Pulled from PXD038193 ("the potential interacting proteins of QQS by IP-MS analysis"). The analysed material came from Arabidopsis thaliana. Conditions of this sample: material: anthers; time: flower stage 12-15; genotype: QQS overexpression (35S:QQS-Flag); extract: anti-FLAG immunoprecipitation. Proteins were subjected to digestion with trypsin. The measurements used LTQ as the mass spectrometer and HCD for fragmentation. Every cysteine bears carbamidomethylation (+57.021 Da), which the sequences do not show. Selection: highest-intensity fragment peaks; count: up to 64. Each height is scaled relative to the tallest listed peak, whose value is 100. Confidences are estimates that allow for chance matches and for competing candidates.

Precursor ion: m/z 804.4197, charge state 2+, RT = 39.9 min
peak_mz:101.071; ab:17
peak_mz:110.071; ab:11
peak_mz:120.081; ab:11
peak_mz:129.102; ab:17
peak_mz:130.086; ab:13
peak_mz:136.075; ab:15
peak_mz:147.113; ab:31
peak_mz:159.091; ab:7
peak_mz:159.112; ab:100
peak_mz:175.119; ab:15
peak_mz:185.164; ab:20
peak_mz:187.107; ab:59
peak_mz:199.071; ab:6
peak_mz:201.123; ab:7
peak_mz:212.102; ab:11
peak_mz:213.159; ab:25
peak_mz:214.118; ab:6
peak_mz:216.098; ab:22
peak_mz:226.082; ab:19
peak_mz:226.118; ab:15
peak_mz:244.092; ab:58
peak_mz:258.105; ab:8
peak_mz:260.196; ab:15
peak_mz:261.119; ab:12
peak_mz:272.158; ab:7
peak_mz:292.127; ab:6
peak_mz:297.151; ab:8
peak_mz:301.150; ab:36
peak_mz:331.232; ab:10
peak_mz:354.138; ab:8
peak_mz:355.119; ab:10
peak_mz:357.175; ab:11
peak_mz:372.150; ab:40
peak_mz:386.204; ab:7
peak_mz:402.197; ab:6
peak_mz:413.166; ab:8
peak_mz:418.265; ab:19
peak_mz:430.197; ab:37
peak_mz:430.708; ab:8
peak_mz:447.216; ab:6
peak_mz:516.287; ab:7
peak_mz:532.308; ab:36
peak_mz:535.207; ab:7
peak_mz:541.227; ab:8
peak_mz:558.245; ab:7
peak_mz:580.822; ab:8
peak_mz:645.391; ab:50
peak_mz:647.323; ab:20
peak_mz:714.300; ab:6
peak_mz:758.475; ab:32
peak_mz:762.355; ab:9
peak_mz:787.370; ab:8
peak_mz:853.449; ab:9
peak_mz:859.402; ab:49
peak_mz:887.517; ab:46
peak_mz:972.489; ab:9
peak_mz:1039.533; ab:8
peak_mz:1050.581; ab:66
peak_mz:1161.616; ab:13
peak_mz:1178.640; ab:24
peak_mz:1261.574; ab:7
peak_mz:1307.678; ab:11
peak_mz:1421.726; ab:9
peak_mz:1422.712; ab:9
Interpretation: SVNEQYEILNSAIK - very high, 99%
Modifications: none | Molecular formula: C70H114N18O25 | Theoretical neutral mass: 1606.8203 Da | Mass error: +2.9 ppm | Bond coverage: 12 of 13 | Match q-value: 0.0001 | Order not shown by the fragments: S1-V2
Assigned peaks: a2 at 159.112 | y9 at 1050.581 | b2 at 187.107 | NE internal at 244.092 | y6 at 645.391 | y8 at 887.517 | NEQ internal at 372.150 | y5 at 532.308 | b3 at 301.150 | y7 at 758.475 | y1 at 147.113 | y10 at 1178.640 | NE-CO internal at 216.098 | y4 at 418.265 | NE-H2O internal at 226.082 | y1-H2O at 129.102 | imm. Q at 101.071 | imm. Y at 136.075 | y2 at 260.196 | y1-NH3 at 130.086 | y10-NH3 at 1161.616 | y11 at 1307.678 | y3 at 331.232 | y12 at 1421.726 | b5-NH3 at 541.227 | y10-H2O++ at 580.822 | NEQ-H2O internal at 354.138 | b4-NH3 at 413.166 | SAI internal at 272.158 | b5 at 558.245 | LNSA internal at 386.204 | QY internal at 292.127 | VN internal at 214.118